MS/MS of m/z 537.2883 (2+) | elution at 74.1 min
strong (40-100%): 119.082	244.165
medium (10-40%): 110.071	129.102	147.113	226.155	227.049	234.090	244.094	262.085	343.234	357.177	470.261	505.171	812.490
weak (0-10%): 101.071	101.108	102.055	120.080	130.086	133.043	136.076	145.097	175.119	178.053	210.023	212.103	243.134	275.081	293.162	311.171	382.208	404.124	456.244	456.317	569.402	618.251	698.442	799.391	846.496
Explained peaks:
m/z 147.11: y1 +K
m/z 244.17: y2 +P
m/z 343.23: y3 +V
m/z 456.32: y4 +I
m/z 569.40: y5 +I
m/z 698.44: y6 +E
m/z 812.49: y7 +N
m/z 262.09: b2 +TC[Carbamidomethyl]
m/z 505.17: b4 +NE
m/z 618.25: b5 +I
m/z 129.10: y1-H2O
m/z 130.09: y1-NH3
m/z 226.16: y2-H2O
m/z 234.09: a2
m/z 243.13: internal EI
m/z 244.09: internal NE
m/z 275.08: internal C[Carbamidomethyl]N
m/z 357.18: internal NEI
m/z 404.12: internal C[Carbamidomethyl]NE
m/z 470.26: internal NEII
m/z 101.11: imm. K
m/z 102.06: imm. E
m/z 133.04: imm. C(cam)
Putative peptide: TC[Carbamidomethyl]NEIIVPK, 99%
Molecular formula: C46H80N12O15S
Calculated monoisotopic mass: 1072.5587 Da
Mass error: +3.1 ppm
Explained intensity: 66%
Organism: Homo sapiens
Neutral mass: 1072.562 Da
Order taken from the database: T1-C2

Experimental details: Species sampled: Homo sapiens. Cleaved with trypsin. The data were collected using HCD fragmentation.